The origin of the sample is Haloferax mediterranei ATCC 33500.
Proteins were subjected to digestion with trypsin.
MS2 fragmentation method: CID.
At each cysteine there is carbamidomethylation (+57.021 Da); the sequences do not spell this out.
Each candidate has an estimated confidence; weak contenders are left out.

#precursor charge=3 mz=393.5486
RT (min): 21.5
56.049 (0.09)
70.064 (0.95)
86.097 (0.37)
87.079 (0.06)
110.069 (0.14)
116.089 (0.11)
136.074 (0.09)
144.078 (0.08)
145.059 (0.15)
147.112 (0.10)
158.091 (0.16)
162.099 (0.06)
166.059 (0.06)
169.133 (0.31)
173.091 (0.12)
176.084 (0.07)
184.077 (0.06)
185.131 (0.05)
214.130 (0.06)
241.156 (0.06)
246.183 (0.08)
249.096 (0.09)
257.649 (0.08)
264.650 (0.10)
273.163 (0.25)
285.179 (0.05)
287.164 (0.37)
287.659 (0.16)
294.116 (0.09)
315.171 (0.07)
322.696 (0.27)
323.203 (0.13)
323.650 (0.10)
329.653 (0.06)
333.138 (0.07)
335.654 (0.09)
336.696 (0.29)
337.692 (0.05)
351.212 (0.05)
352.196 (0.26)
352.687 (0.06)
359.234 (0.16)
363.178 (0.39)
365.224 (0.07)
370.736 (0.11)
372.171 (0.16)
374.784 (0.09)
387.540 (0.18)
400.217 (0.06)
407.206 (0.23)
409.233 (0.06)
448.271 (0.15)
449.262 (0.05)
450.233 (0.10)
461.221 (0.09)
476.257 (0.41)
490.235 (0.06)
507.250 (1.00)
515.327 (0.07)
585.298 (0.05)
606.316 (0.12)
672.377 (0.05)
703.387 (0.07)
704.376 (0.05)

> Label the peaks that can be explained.
y4: 450.233
y5: 507.250
y6: 606.316
y7: 703.387
y7++: 352.196
b3: 363.178
b4: 476.257
b5++: 287.164
b6: 672.377
b6++: 336.696
y1-NH3: 158.091
y5-NH3: 490.235
y8-NH3++: 400.217
b3-H2O++: 173.091
a4: 448.271
prec-H2O+++: 387.540
imm(P): 70.064
imm(L/I): 86.097
imm(H): 110.069

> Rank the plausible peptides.
PQHLPVGSSTR
Match confidence: very likely, 90%

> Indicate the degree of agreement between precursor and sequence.
With a calculated m/z of 393.5474, the error comes to +3.0 ppm.

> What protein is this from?
Alpha/beta hydrolase (hydD, I3R523), residues 66 to 76.

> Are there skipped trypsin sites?
Missed cleavages: none.

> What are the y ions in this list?
y4, y5, y6 and y7.